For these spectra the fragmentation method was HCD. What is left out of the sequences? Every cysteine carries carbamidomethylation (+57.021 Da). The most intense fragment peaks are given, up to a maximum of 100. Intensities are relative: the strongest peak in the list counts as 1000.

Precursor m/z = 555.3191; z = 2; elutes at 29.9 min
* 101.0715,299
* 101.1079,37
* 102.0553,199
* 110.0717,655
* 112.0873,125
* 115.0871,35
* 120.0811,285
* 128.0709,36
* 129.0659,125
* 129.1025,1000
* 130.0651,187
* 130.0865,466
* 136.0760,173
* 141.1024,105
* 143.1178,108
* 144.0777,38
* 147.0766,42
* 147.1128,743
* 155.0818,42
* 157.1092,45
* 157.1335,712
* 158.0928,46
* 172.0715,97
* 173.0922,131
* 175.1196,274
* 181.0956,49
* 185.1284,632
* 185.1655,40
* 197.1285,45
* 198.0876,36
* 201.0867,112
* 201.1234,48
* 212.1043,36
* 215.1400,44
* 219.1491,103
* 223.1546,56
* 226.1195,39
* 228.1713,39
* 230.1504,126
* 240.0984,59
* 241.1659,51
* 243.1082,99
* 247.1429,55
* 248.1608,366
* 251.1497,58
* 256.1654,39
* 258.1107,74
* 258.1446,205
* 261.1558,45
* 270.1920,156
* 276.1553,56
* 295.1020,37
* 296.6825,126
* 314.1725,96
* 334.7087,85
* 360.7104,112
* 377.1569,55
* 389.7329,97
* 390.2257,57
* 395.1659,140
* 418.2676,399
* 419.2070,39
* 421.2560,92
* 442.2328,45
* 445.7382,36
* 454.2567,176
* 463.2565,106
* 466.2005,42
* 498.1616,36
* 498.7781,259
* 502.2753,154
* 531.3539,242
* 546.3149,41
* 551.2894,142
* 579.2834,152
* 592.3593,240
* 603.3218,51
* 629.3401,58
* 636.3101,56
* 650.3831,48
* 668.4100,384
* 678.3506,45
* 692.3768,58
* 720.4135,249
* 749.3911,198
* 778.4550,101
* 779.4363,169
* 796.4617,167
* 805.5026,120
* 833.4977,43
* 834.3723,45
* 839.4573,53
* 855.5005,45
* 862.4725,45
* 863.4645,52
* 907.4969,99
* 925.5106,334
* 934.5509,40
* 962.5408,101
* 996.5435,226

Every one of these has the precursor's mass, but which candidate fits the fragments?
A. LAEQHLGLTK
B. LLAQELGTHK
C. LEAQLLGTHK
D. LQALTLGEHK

Answer A: LAEQHLGLTK.

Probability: 0.99
Peak labels: 101.07: imm(Q); 101.11: imm(K); 102.06: imm(E); 110.07: imm(H); 129.10: y1-H2O; 130.09: y1-NH3; 147.11: y1; 157.13: a2; 173.09: int. AE-CO; 185.13: b2; 197.13: int. LT-H2O; 201.09: int. AE; 215.14: int. LT; 223.15: int. HL-CO; 230.15: y2-H2O; 240.10: int. EQ-H2O; 248.16: y2; 251.15: int. HL; 258.11: int. EQ; 314.17: b3; 334.71: y6²⁺; 377.16: int. EQH-H2O; 389.73: y7-H2O²⁺; 390.23: y7-NH3²⁺; 395.17: int. EQH; 418.27: y4; 421.26: int. HLGL; 442.23: b4; 454.26: y8-H2O²⁺; 463.26: y8²⁺; 498.78: y9²⁺; 531.35: y5; 546.31: precursor-H2O²⁺; 579.28: b5; 668.41: y6; 692.38: b6; 749.39: b7; 778.46: y7-H2O; 779.44: y7-NH3; 796.46: y7; 862.47: b8; 907.50: y8-H2O; 925.51: y8; 996.54: y9